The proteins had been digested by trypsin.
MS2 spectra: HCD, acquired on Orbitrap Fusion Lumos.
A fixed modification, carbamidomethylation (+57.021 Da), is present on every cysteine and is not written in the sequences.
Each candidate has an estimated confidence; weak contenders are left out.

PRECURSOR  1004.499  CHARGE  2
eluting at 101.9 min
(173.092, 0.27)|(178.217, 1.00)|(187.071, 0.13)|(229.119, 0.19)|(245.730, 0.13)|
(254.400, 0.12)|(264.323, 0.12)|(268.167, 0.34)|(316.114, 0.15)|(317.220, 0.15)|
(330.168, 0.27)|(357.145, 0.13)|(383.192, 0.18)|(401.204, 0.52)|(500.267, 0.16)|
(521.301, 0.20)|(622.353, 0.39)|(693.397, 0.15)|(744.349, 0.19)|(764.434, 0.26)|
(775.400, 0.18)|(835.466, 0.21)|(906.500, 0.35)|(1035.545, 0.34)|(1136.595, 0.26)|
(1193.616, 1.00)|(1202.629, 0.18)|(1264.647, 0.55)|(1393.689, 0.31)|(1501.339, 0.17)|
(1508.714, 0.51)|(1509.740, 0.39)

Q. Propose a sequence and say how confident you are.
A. ATLDVDEAGTEAAAATGFAVK [99%]

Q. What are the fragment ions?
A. 173.092 is b2; 229.119 is int(LD); 268.167 is b3-H2O; 316.114 is int(DEA); 317.220 is y3; 330.168 is int(TLD); 383.192 is b4-H2O; 401.204 is b4; 500.267 is b5; 521.301 is y5; 622.353 is y6; 693.397 is y7; 744.349 is b7; 764.434 is y8; 835.466 is y9; 906.500 is y10; 1035.545 is y11; 1136.595 is y12; 1193.616 is y13; 1264.647 is y14; 1393.689 is y15; 1508.714 is y16

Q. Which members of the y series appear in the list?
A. y3, y5, y6, y7, y8, y9, y10, y11, y12, y13, y14, y15 and y16.

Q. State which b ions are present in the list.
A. b2, b4, b5 and b7.

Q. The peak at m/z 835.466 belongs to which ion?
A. m/z 835.466 is assigned as y9, that is, the last 9 residues (AAATGFAVK), charge 1+.

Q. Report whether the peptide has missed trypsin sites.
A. No missed cleavages.